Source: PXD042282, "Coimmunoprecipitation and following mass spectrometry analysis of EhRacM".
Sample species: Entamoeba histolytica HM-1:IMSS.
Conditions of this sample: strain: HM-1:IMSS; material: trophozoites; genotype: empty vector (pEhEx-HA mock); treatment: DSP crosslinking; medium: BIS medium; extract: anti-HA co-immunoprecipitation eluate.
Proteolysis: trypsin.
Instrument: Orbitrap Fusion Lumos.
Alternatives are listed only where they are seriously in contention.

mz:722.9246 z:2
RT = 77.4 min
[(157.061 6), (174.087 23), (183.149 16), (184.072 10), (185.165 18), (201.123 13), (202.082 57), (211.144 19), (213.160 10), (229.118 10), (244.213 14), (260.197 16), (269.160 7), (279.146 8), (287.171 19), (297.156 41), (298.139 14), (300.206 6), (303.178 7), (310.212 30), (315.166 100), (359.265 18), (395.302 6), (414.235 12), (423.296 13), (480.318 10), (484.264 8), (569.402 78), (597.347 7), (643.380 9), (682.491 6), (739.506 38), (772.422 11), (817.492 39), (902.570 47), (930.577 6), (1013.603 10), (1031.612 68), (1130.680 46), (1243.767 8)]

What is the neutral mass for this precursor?
The m/z less the proton mass (1.00728), all multiplied by 2, is 1443.835 Da.

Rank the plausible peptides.
NSLVEYGLPIVIK
Estimated confidence: 0.99
Also possible: n/a

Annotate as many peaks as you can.
260.197 (y2 +IK); 359.265 (y3 +V); 569.402 (y5 +PI); 682.491 (y6 +L); 739.506 (y7 +G); 902.570 (y8 +Y); 1031.612 (y9 +E); 1130.680 (y10 +V); 1243.767 (y11 +L); 202.082 (b2 +NS); 315.166 (b3 +L); 414.235 (b4 +V); 1013.603 (y9-H2O); 184.072 (b2-H2O); 297.156 (b3-H2O); 298.139 (b3-NH3); 174.087 (a2); 287.171 (a3); 183.149 (internal LP-CO); 185.165 (internal LV-CO); 201.123 (internal SL); 211.144 (internal LP); 213.160 (internal LV); 229.118 (internal VE); 310.212 (internal PIV); 423.296 (internal LPIV)

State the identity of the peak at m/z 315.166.
The signal at m/z 315.166 is annotated b3: the first 3 residues (NSL), charge 1+.

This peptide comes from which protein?
Acetyltransferase, putative (EHI_143110, C4MAJ4), residues 124 to 136; it is shared, with other genes numbering 1.